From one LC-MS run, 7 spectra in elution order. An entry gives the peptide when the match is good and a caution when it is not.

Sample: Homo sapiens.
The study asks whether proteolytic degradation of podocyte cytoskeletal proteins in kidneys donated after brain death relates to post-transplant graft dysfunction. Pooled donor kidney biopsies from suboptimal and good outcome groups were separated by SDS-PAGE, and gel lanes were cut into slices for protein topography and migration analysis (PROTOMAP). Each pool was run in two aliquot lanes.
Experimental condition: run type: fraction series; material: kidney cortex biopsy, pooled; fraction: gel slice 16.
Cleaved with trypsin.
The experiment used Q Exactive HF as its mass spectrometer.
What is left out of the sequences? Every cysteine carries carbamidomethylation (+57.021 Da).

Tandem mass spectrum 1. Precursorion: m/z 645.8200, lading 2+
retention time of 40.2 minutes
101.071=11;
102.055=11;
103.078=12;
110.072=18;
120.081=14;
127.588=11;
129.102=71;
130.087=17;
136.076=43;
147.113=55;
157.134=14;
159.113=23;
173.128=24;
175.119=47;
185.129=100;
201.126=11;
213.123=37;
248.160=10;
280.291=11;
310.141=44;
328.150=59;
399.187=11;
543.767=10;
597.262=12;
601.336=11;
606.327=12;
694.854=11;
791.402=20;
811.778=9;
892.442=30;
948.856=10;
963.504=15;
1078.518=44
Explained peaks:
  101.07 immonium Q
  129.10 y(1)-H2O
  130.09 y(1)-NH3
  147.11 y(1)
  185.13 a(2)
  213.12 b(2)
  248.16 y(2)
  310.14 b(3)-H2O
  328.15 b(3)
  399.19 b(4)
  606.33 y(5)
  791.40 y(7)
  963.50 y(9)
  1078.52 y(10)
Proposed peptide: (+26)-VSDATGQMNLTK
Probability correct: 80%
Runners-up: something unlisted, probability 20%

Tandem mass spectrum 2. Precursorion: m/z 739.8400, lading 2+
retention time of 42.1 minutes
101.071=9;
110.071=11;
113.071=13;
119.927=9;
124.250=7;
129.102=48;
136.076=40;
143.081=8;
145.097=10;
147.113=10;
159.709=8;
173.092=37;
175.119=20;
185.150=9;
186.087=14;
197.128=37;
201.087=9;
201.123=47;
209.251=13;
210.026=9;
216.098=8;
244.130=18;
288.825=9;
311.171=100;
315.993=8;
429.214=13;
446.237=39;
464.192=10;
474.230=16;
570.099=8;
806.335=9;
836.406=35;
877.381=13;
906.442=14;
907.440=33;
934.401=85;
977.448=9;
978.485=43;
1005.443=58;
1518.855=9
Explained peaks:
  101.07 immonium Q
  136.08 immonium Y
  175.12 y(1)
  197.13 b(2)
  311.17 b(3)
  446.24 a(4)
  464.19 y(3)
  474.23 b(4)
  806.34 y(6)
  877.38 y(7)
  934.40 y(8)
  1005.44 y(9)
Proposed peptide: (+26)-LGNYAGAVQDCER
Probability correct: 85%
Runners-up: something unlisted, probability 15%

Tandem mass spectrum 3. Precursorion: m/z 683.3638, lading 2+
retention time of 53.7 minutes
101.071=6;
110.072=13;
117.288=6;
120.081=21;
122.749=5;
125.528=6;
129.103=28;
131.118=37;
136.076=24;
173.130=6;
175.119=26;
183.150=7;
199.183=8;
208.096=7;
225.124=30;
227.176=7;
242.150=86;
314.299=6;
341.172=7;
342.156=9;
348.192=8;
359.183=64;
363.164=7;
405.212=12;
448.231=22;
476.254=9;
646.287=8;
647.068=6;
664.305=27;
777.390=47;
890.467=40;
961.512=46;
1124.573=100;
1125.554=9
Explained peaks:
  101.07 immonium Q
  136.08 immonium Y
  175.12 y(1)
  199.18 internal II-CO
  225.12 b(2)-NH3
  227.18 internal II
  242.15 b(2)
  348.19 internal YAI
  359.18 y(2)-H2O
  363.16 internal QYA
  405.21 b(3)
  448.23 y(3)
  476.25 b(4)
  664.31 y(5)
  777.39 y(6)
  890.47 y(7)
  961.51 y(8)
  1124.57 y(9)
Proposed peptide: LQYAIISEAW(ox)R
Probability correct: 75%
Runners-up: something unlisted, probability 25%

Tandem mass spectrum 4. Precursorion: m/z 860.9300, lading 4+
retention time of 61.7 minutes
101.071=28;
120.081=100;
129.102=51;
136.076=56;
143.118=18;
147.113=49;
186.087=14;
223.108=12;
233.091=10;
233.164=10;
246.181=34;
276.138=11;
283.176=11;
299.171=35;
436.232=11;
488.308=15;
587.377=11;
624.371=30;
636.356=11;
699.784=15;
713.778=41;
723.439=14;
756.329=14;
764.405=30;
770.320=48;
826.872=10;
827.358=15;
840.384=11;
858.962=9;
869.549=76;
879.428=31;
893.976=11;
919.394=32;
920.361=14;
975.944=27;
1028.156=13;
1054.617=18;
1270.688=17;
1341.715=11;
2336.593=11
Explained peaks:
  101.07 immonium Q
  120.08 immonium F
  129.10 y(1)-H2O
  136.08 immonium Y
  147.11 y(1)
  186.09 internal AN
  223.11 a(2)
  233.09 b(2)-H2O
  246.18 y(2)
  283.18 internal PGK
  299.17 internal LAN
  488.31 y(4)
  587.38 y(5)
  624.37 internal PGKVIE
  713.78 b(11)(2+)
  770.32 b(12)(2+)
  826.87 b(13)(2+)
  869.55 y(8)
  893.98 y(17)(2+)
  919.39 b(15)(2+)
  920.36 b(7)
  975.94 b(16)(2+)
  1054.62 y(10)
  1270.69 y(12)
  1341.72 y(13)
Proposed peptide: YSEKCHDFQCALLANLFASEGQPGKVIEVK picked at isotope +2
Probability correct: 90%

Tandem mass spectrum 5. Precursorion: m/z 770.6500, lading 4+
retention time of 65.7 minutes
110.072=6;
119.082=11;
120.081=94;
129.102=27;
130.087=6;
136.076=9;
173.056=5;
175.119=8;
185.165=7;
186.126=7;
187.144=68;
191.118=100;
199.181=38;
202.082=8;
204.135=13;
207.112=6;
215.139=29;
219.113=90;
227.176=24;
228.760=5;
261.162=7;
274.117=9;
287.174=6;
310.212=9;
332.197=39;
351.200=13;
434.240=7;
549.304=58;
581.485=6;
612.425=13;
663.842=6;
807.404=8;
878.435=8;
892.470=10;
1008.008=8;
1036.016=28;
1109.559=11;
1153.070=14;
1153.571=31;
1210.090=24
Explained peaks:
  120.08 immonium F
  129.10 y(1)-H2O
  130.09 y(1)-NH3
  136.08 immonium Y
  187.14 internal IT-CO
  191.12 a(2)
  199.18 internal II-CO
  202.08 internal NS
  204.14 y(2)
  215.14 internal IT
  219.11 b(2)
  227.18 internal II
  261.16 internal FI
  332.20 b(3)
  351.20 y(3)
  434.24 y(4)-H2O
  549.30 y(5)
  663.84 y(11)(2+)
  878.44 y(23)(3+)
  892.47 y(15)(2+)
  1036.02 y(18)(2+)
  1109.56 y(19)(2+)
  1153.07 y(20)(2+)
  1153.57 y(20)(2+) iso1
  1210.09 y(21)(2+)
Proposed peptide: AFIITLNSFGTELSKEDRETLYPTFGK picked at isotope +2
Probability correct: 85%
Runners-up: something unlisted, probability 15%

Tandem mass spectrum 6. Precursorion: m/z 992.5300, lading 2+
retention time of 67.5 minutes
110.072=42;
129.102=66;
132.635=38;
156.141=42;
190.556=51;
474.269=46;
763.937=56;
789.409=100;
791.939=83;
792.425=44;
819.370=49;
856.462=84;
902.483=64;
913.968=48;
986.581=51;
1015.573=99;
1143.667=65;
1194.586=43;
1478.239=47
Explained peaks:
  129.10 a(2)
  474.27 y(4)
  789.41 y(7)
  791.94 y(15)(2+)
  856.46 y(16)(2+)
  902.48 y(8)
  913.97 y(17)(2+)
  1015.57 y(9)
  1143.67 y(10)
Proposed peptide: GVDEGPN(deam)GLKLISEVIGER picked at isotope +1
Probability correct: 90%

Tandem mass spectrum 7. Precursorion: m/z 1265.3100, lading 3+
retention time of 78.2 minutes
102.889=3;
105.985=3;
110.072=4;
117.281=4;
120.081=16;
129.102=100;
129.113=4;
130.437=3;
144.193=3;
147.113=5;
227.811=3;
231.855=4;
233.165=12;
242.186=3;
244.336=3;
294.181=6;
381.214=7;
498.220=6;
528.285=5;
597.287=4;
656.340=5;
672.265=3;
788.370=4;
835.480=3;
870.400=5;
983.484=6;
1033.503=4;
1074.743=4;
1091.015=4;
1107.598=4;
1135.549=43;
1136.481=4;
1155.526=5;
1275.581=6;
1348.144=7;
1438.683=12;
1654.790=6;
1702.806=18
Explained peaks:
  110.07 immonium H
  120.08 immonium F
  129.10 y(1)-H2O
  147.11 y(1)
  233.17 a(2)
  294.18 y(2)
  381.21 y(3)
  498.22 internal PPSSE
  528.29 y(4)
  597.29 internal PPSSEV
  656.34 y(5)
  788.37 y(12)(2+)
  1033.50 y(8)
  1091.02 y(18)(2+)
  1135.55 y(30)(3+)
  1348.14 y(23)(2+)
  1438.68 y(11)
  1702.81 y(30)(2+)
Proposed peptide: FLKPPSSEVLCILGAGVQAYSHYEIFTEQFSFK picked at isotope +1
Probability correct: 90%